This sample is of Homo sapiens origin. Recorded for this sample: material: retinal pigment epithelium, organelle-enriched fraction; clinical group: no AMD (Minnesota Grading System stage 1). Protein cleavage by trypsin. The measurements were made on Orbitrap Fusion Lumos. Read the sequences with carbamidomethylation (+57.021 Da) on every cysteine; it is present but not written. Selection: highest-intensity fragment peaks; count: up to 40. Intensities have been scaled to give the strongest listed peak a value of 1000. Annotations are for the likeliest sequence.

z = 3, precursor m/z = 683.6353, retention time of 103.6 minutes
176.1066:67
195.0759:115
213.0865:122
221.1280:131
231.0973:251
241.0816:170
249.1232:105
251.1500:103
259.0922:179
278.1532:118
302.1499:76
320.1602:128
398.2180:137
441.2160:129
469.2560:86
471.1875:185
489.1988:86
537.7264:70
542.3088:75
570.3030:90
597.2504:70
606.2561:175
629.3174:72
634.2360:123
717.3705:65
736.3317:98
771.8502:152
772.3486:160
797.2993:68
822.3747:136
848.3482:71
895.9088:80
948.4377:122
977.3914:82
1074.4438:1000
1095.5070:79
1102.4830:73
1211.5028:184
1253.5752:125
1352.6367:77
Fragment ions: 278.1532 = y2 +MK, 441.2160 = y3 +Y, 848.3482 = y6 +EYD, 977.3914 = y7 +E, 489.1988 = y7^2+, 1074.4438 = y8 +P, 537.7264 = y8^2+, 1211.5028 = y9 +H, 606.2561 = y9^2+, 736.3317 = y11^2+ +FL, 771.8502 = y12^2+ +A, 822.3747 = y13^2+ +T, 895.9088 = y14^2+ +F, 259.0922 = b2 +EE, 597.2504 = y9-H2O^2+, 241.0816 = b2-H2O, 231.0973 = a2, 221.1280 = int(FT-CO), 249.1232 = int(FT), 251.1500 = int(LH), 302.1499 = int(FTA-H2O), 320.1602 = int(FTA), 398.2180 = int(FLH), 469.2560 = int(AFLH), 634.2360 = int(PEEYD), 797.2993 = int(PEEYDY), 772.3486 = y12^2+ isotope
ID: EEFTAFLHPEEYDYMK
Chance of being right: 99%
Chemical formula: C95H129N19O30S
Calculated monoisotopic mass: 2047.8873 Da
Precursor mass error: -1.6 ppm
Share of listed intensity explained: 77%
Bonds covered: 10 of 15
From protein: Calumenin (CALU, O43852)
Protein positions: 174-189
Neutral mass: 2047.884 Da
Residues the ladder does not order: F6-L7, E11-D13, M15-K16